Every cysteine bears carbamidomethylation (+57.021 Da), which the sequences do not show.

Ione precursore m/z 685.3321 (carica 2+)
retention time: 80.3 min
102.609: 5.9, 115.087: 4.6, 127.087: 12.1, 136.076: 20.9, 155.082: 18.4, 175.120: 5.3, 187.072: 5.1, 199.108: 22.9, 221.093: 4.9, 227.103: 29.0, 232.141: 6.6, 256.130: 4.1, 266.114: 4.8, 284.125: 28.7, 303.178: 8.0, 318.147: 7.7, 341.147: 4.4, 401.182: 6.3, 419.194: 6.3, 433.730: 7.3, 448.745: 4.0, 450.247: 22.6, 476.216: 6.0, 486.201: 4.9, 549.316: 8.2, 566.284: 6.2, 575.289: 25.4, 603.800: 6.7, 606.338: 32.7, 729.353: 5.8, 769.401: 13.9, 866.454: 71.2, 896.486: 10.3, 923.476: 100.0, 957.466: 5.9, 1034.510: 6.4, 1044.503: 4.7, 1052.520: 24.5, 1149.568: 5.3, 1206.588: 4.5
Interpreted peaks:
- internal GP-CO, 127.087
- immonium Y, 136.076
- internal GP, 155.082
- y1, 175.120
- internal EG, 187.072
- internal PE-CO, 199.108
- b2, 221.093
- internal PE, 227.103
- y2, 232.141
- internal GPE-H2O, 266.114
- internal GPE, 284.125
- y3, 303.178
- b3, 318.147
- internal GPEG, 341.147
- y8++, 433.730
- y4, 450.247
- b5-H2O, 486.201
- y5, 549.316
- y11-H2O++, 566.284
- y11++, 575.289
- y12++, 603.800
- y6, 606.338
- y7, 769.401
- y8, 866.454
- y9, 923.476
- y10-H2O, 1034.510
- y10, 1052.520
- y11, 1149.568
- y12, 1206.588
Rank 1: YGPEGPYGVFAGR
Match probability: 99%
Competing matches: none
Molecular formula: C64H88N16O18; Calculated monoisotopic mass: 1368.6463 Da; Backbone bonds with an ion: 12 of 12; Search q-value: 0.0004; Organism: Homo sapiens; Measured neutral mass: 1368.650 Da; Peptide ends: one end was not made by the enzyme; Residues the ladder does not order: none

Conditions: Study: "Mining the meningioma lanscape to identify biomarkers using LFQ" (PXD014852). The sample was sourced from Homo sapiens. Label-free global proteomics of surgically resected meningioma tissue and non-tumor controls (dura and arachnoid mater) from individual patients, analysed by WHO grade and radiological parameters to find prognostic markers. This deposit contains a single run from a meningioma tissue sample. Recorded for this sample: material: brain tumor tissue; clinical group: meningioma. Protease: trypsin. Mass spectrometer: Q Exactive. Fragmentation method: HCD.